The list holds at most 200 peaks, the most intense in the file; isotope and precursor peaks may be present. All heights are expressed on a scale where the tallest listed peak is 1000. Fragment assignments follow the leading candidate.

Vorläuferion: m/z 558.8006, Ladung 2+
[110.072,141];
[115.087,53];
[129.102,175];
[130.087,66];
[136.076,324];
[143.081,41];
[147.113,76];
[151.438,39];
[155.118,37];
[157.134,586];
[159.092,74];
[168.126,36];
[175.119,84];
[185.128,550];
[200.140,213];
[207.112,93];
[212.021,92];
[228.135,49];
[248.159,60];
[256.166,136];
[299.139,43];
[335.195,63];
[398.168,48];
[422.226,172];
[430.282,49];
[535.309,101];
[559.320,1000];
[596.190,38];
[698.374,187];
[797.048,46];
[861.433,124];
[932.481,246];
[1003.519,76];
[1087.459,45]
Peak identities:
115.087 int. AA-CO
129.102 y1-H2O
130.087 y1-NH3
136.076 imm Y
143.081 int. AA
147.113 y1
157.134 a2
185.128 b2
248.159 y2
256.166 b3
335.195 y3
398.168 int. AYY
422.226 y4
535.309 y5
698.374 y6
861.433 y7
932.481 y8
1003.519 y9
Sequences that fit: {"LAAYYISSTK": "99%"}
Modified residues: none; Molecular formula: C52H81N11O16; Backbone bonds with an ion: 9 of 9; Protein match: TPR repeat-containing protein YvcD (yvcD, O06968); Protein's organism: Bacillus subtilis; Precursor neutral mass: 1115.587 Da; Residues whose order the peaks leave open: none

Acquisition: The sample material stems from Bacillus subtilis subsp. subtilis str. 168. Recorded for this sample: strain: 168. Protein digestion was performed with trypsin. For these measurements the instrument was Q Exactive.